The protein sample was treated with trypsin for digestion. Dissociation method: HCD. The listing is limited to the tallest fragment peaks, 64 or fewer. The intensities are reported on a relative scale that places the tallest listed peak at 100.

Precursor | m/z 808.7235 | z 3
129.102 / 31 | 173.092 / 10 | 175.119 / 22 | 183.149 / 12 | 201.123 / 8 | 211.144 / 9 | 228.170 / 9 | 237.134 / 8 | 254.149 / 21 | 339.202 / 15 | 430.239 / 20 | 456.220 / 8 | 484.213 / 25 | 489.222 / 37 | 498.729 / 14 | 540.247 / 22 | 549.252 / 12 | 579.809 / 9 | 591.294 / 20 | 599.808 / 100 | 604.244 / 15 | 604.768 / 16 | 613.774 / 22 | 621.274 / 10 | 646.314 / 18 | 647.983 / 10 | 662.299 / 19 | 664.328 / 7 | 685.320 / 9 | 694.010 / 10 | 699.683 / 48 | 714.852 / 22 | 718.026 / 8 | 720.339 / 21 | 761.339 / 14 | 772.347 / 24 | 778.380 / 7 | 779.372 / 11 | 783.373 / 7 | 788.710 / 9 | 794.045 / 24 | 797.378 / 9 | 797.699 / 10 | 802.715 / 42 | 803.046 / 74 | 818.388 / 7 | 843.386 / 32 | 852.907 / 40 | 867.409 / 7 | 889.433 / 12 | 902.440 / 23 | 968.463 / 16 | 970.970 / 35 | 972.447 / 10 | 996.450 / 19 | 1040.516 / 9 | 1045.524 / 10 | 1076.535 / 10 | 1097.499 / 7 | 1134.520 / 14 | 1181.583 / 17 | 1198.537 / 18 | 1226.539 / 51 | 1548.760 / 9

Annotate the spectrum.
175.119: y1, 183.149: PL-CO internal, 211.144: PL internal, 237.134: HV internal, 339.202: PLQ internal, 456.220: a4, 484.213: b4, 489.222: y4, 498.729: b8^2+, 540.247: b9-H2O^2+, 549.252: b9^2+, 591.294: y11-NH3^2+, 599.808: y11^2+, 604.244: b5-NH3, 604.768: b10-H2O^2+, 613.774: b10^2+, 621.274: b5, 662.299: b11^2+, 664.328: y12^2+, 685.320: y6-NH3, 699.683: y18^3+, 714.852: y13^2+, 720.339: b6, 772.347: y7-NH3, 779.372: y14^2+, 802.715: p-H2O^3+, 803.046: p-NH3^3+, 818.388: b14^2+, 843.386: y8-NH3, 852.907: y15^2+, 867.409: b7, 902.440: y16^2+, 968.463: b17^2+, 970.970: y17^2+, 996.450: b8, 1040.516: y18-NH3^2+, 1097.499: b9, 1181.583: y11-NH3, 1198.537: a10, 1226.539: b10

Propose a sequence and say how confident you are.
  [Gln->pyro-Glu]-QTDRHVFETEPLQASGRPC[Carbamidomethyl]GR, probability 0.99